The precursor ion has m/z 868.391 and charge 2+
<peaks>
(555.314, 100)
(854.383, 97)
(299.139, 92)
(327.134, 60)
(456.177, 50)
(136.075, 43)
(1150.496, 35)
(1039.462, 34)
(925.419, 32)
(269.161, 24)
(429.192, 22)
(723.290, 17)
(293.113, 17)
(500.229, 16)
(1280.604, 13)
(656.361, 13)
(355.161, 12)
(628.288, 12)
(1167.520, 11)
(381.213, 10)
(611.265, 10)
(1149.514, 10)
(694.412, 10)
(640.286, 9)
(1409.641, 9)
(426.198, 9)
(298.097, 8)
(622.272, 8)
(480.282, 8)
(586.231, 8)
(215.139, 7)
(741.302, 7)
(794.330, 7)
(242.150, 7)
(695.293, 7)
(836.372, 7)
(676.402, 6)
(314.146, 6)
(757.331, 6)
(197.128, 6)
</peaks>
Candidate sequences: {"YYEIQNAPEQAC[Carbamidomethyl]HL": "high, 99%"}
Elemental formula: C76H110N20O25S
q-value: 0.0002
Protein: 14-3-3 protein gamma (YWHAG, P61981)
Protein positions: 183-196
Identified fragments:
- Y immonium, 136.075
- int IQ, 242.150
- y2, 269.161
- int YE, 293.113
- int C[Carbamidomethyl]H, 298.097
- a2, 299.139
- int QNA, 314.146
- b2, 327.134
- int PEQ, 355.161
- int APEQ, 426.198
- y3, 429.192
- b3, 456.177
- y4, 500.229
- int PEQAC[Carbamidomethyl], 586.231
- y5-NH3, 611.265
- y5, 628.288
- int PEQAC[Carbamidomethyl]H, 723.290
- y6, 757.331
- b6-NH3, 794.330
- y7-H2O, 836.372
- y7, 854.383
- y8, 925.419
- y9, 1039.462
- y10-H2O, 1149.514
- y10-NH3, 1150.496
- y10, 1167.520
- y11, 1280.604
- y12, 1409.641

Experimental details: This one is from Homo sapiens. The peptides result from digestion with chymotrypsin. Fragmentation: HCD; instrument: Orbitrap Eclipse.